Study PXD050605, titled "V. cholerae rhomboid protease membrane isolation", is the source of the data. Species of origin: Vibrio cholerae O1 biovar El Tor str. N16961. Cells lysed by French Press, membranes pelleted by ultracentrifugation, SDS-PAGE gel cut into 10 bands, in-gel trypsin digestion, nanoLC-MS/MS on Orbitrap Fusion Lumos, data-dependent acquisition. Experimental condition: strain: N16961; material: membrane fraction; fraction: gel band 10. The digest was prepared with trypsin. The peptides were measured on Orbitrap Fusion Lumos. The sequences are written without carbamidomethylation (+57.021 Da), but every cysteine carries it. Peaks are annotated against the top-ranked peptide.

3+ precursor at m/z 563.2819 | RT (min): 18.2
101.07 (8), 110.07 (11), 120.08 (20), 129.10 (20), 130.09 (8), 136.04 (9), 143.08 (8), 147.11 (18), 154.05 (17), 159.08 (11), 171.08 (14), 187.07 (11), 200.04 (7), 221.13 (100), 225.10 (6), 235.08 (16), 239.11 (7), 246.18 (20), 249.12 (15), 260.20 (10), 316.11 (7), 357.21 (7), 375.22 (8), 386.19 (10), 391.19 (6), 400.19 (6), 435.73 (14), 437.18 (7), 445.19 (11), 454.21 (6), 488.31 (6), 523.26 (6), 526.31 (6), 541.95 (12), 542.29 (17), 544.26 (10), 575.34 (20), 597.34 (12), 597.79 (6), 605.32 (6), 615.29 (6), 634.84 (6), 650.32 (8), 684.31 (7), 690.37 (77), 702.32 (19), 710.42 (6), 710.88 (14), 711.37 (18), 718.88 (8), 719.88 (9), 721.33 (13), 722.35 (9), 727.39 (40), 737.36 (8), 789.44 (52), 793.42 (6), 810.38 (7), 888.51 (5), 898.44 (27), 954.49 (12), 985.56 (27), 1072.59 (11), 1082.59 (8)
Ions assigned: 147.11 [y1], 260.20 [y2], 597.34 [y5], 710.42 [y6], 954.49 [y8], 1082.59 [y9], 634.84 [y11^2+], 727.39 [y13^2+], 235.08 [b2], 129.10 [y1-H2O], 130.09 [y1-NH3], 718.88 [y13-NH3^2+], 171.08 [b2-CH4SO], 541.95 [precursor-CH4SO^3+], 110.07 [immonium H], 542.29 [precursor-CH4SO^3+ M+1]
Plausible peptides:
- SM[Oxidation]ANSVKDELAHELK [99%]
Molecular formula: C70H118N20O26S; Protein match: Sec-independent protein translocase protein TatB (tatB, P57063); Protein positions: 41-55; Neutral mass: 1686.824 Da
Probable second peptide in the scan: TFQTHSPVVDSIEVK (3+), giving 246.18 [y2], 249.12 [b2], 375.22 [y3], 488.31 [y4], 575.34 [y5], 615.29 [b5], 690.37 [y6], 702.32 [b6], 789.44 [y7], 888.51 [y8], 898.44 [b8], 985.56 [y9], 1072.59 [y10]